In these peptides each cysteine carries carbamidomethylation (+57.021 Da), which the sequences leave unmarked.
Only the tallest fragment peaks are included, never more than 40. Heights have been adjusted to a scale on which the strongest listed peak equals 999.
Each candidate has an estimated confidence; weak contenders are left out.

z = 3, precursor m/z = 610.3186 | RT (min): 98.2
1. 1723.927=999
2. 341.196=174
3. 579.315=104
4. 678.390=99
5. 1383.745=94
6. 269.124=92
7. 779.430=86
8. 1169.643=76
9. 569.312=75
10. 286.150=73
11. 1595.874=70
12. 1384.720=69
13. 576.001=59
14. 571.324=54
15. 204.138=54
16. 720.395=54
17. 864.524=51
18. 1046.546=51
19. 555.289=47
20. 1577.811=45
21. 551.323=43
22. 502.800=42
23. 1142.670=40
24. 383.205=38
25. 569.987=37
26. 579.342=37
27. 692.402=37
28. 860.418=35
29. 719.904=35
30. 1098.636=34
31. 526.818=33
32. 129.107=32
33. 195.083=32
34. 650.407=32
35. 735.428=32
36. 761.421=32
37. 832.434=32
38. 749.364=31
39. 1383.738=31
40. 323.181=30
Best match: no confident match
Measured neutral mass: 1827.934 Da

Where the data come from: Recorded for this sample: organism: Helicobacter pylori. Protein digestion was performed with trypsin.